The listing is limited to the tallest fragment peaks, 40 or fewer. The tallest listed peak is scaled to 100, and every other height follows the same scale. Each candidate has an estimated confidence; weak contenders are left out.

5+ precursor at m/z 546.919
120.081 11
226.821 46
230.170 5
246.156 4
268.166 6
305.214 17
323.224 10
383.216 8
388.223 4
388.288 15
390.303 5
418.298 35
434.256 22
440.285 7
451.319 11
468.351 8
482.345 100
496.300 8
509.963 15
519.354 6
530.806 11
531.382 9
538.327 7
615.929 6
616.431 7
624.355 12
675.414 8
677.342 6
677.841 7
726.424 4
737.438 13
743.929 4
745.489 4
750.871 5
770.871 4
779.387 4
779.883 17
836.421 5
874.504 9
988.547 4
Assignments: y2 +AR (246.156), y3 +H (383.216), y4 +L (496.300), y5 +Q (624.355), y6 +L (737.438), y7 +H (874.504), y8 +N (988.547), y11 2+ +SDY (677.342), y12 2+ +F (750.871), y13 2+ +G (779.387), b1 +[+304.2071]-L (418.298), b2 +L (531.382), b3 2+ +K[+304.2071] (482.345), b6 2+ +PLG (615.929), y13-NH3 2+ (770.871), a1 (390.303), int. PLG (268.166), imm(F) (120.081), intact tag (305.214), b6 2+ iso1 (616.431), y11 2+ iso1 (677.841)
Assignment: [+304.2071]-LLK[+304.2071]PLGFSDYNHLQLHAR
Estimated probability: 0.99
Chemical formula: C114[13C]14H202N30[15N]4O31; Intensity explained: 58%; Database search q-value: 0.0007; Protein match: Capsular polysaccharide synthesis enzyme Cap5G (capG, Q6MME0); Protein positions: 259-276; Protein's organism: Bdellovibrio bacteriovorus; Measured neutral mass: 2729.559 Da

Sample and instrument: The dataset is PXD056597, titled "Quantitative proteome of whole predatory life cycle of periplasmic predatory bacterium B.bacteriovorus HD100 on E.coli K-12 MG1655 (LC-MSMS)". Biological source: Bdellovibrio bacteriovorus HD100. Recorded for this sample: strain: HD100 and K-12 MG1655; material: cell pellet; genotype: wild type; medium: Ca/HEPES buffer. The enzyme used for digestion was trypsin. Note that the instrument was Orbitrap Fusion Lumos.